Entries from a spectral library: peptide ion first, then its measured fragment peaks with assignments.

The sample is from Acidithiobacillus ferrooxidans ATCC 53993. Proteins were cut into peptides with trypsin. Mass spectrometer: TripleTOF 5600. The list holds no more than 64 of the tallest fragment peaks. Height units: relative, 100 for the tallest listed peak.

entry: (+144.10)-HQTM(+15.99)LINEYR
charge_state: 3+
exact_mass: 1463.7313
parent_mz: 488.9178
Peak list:
110.078; 18
136.079; 17 <Y immonium>
140.018; 17
175.121; 26 <y1>
181.083; 14
247.135; 28 <b3-18^2>
273.109; 14
276.055; 13
282.164; 35 <b1>
291.206; 25
308.121; 13
309.119; 12
321.161; 26 <y2-17>
338.184; 54 <y2>
358.218; 12
360.175; 12
361.224; 17
362.177; 12 <TM(+15.99)L internal>
380.206; 19
385.216; 21
407.223; 12
410.238; 36
431.246; 23
433.251; 12
444.090; 13
451.141; 17
457.308; 12
465.268; 14
469.170; 25
471.118; 14
487.154; 17
487.316; 21
491.265; 12
493.266; 28 <b3-18>
500.275; 20
503.218; 12
506.219; 12
511.277; 17 <b3>
511.283; 32
518.258; 29
521.238; 14
564.231; 24 <y4-17>
571.341; 12
581.272; 100 <y4>
592.239; 12
614.296; 12
617.326; 12
641.291; 14 <b4-17>
658.293; 20
659.322; 11
694.349; 46 <y5>
706.331; 9
749.392; 9
754.357; 9 <b5-17>
770.453; 7
771.357; 20
776.354; 9
781.422; 9
807.436; 21 <y6>
832.458; 15
874.500; 9
1009.597; 14
1124.607; 15
1399.739; 30
END
ID confidence: firm, 99%

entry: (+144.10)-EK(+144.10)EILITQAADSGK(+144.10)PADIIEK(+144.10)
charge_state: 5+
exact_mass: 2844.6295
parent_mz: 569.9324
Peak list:
101.076; 11
145.113; 31
228.186; 23
230.117; 8
246.198; 9
274.164; 10
284.127; 33
291.217; 71 <y1>
301.204; 12
330.229; 13
337.704; 8
358.220; 7
369.216; 9
389.266; 15
394.246; 13
397.207; 10 <PADI internal>
402.246; 64 <y2-18>
417.256; 31 <SGK(+144.10) internal>
420.257; 86 <y2>
504.288; 15
515.325; 9 <y3-18>
518.352; 7 <a2>
531.291; 8
532.284; 28 <DSGK(+144.10) internal>
533.341; 42 <y3>
546.346; 16 <b2>
575.318; 9
585.331; 8
603.320; 16
613.346; 15
629.363; 8
644.369; 8
646.400; 18
647.391; 29
647.399; 44 <a3>
674.373; 15
675.390; 88
675.393; 100 <b3>
700.364; 38
757.434; 9 <y12-18^2>
760.473; 33
760.482; 39 <a4>
785.424; 11
787.477; 9
788.470; 90
788.477; 90 <b4>
797.392; 8
815.399; 32
873.561; 35 <a5>
886.431; 19
901.553; 79
901.560; 97 <b5>
929.533; 38 <y7>
957.465; 13
986.639; 9
1014.632; 26
1014.641; 18 <b6>
1097.670; 42
1097.676; 16 <b7-18>
1113.659; 8
1115.683; 12 <b7>
1132.714; 7
1345.771; 17 <y10>
1460.801; 11 <y11>
END
ID confidence: firm, 99%

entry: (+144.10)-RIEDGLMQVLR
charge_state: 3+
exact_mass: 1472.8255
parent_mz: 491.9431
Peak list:
104.054; 15 <M immonium>
110.074; 7
120.083; 11
136.074; 15
145.114; 13
151.111; 6 <b1^2>
158.094; 11 <y1-17>
175.117; 29 <y1>
183.117; 9
185.135; 8
198.106; 11
200.128; 6
210.121; 7
228.155; 10
260.104; 21 <MQ internal>
284.185; 30
288.203; 15 <y2>
291.213; 14
301.212; 10 <b1>
348.230; 9
358.197; 25 <b5^2>
359.185; 7
369.264; 10
387.271; 27 <y3>
397.271; 15 <b2-17>
402.243; 8
441.223; 9
480.273; 8
498.300; 33 <y4-17>
512.264; 9
513.275; 12
515.325; 57 <y4>
515.357; 9
526.309; 14 <b3-17>
541.338; 11
543.341; 25 <b3>
545.264; 8
546.339; 16
560.364; 17
586.367; 14
612.296; 12
629.341; 9 <y5-17>
641.334; 26 <b4-17>
646.367; 49 <y5>
658.356; 100 <b4>
659.427; 16
672.389; 6
687.370; 8
698.360; 17 <b5-17>
715.380; 66 <b5>
730.461; 10
730.474; 16
782.474; 9
800.461; 15
800.466; 47
816.471; 10 <y7>
823.395; 11
827.544; 7
828.458; 25 <b6>
843.526; 9
844.550; 7
844.557; 9
931.516; 17 <y8>
1010.582; 11
END
ID confidence: firm, 99%